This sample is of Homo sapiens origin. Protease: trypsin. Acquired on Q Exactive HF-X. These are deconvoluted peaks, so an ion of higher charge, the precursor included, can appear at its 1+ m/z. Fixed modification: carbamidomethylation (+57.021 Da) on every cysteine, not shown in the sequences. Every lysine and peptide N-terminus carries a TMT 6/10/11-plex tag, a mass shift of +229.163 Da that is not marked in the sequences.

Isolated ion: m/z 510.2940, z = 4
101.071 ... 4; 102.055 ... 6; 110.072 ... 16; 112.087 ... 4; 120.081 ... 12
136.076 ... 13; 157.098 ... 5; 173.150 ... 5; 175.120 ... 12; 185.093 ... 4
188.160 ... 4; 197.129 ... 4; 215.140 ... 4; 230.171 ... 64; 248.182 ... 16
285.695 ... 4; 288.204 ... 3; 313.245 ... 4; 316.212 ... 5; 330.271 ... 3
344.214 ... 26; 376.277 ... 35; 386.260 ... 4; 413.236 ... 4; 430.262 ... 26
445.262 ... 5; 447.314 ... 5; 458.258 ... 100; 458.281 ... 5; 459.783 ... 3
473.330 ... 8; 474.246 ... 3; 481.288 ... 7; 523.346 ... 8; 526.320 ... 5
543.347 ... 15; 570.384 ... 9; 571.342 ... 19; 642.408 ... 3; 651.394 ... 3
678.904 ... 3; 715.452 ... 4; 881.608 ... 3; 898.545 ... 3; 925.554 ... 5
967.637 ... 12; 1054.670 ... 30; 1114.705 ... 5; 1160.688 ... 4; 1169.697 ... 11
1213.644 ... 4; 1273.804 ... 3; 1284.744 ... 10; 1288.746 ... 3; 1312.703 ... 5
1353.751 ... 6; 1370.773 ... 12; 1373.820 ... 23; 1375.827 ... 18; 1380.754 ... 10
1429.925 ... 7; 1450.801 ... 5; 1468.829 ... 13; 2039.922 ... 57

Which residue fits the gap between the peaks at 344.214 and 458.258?
It works out to 114.044, which fits asparagine (N) (residue mass 114.043).

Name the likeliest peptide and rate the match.
NNLPSNDSSKFK
Assignment confidence: firm

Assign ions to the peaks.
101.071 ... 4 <?>; 102.055 ... 6 <?>; 110.072 ... 16 <?>; 112.087 ... 4 <?>; 120.081 ... 12 <Imm-F>
136.076 ... 13 <?>; 157.098 ... 5 <int. PS-CO>; 173.150 ... 5 <?>; 175.120 ... 12 <?>; 185.093 ... 4 <int. PS>
188.160 ... 4 <?>; 197.129 ... 4 <?>; 215.140 ... 4 <?>; 230.171 ... 64 <intact tag>; 248.182 ... 16 <?>
285.695 ... 4 <?>; 288.204 ... 3 <?>; 313.245 ... 4 <?>; 316.212 ... 5 <?>; 330.271 ... 3 <?>
344.214 ... 26 <b1+>; 376.277 ... 35 <y1+>; 386.260 ... 4 <?>; 413.236 ... 4 <?>; 430.262 ... 26 <a2+>
445.262 ... 5 <?>; 447.314 ... 5 <?>; 458.258 ... 100 <b2+>; 458.281 ... 5 <?>; 459.783 ... 3 <?>
473.330 ... 8 <?>; 474.246 ... 3 <?>; 481.288 ... 7 <?>; 523.346 ... 8 <y2+>; 526.320 ... 5 <?>
543.347 ... 15 <a3+>; 570.384 ... 9 <?>; 571.342 ... 19 <b3+>; 642.408 ... 3 <?>; 651.394 ... 3 <?>
678.904 ... 3 <?>; 715.452 ... 4 <?>; 881.608 ... 3 <?>; 898.545 ... 3 <?>; 925.554 ... 5 <?>
967.637 ... 12 <y4+>; 1054.670 ... 30 <y5+>; 1114.705 ... 5 <?>; 1160.688 ... 4 <?>; 1169.697 ... 11 <y6+>
1213.644 ... 4 <?>; 1273.804 ... 3 <?>; 1284.744 ... 10 <?>; 1288.746 ... 3 <?>; 1312.703 ... 5 <?>
1353.751 ... 6 <y8-NH3+>; 1370.773 ... 12 <y8+>; 1373.820 ... 23 <?>; 1375.827 ... 18 <?>; 1380.754 ... 10 <?>
1429.925 ... 7 <?>; 1450.801 ... 5 <y9-NH3+>; 1468.829 ... 13 <?>; 2039.922 ... 57 <?>

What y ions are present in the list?
y1, y2, y4, y5, y6 and y8.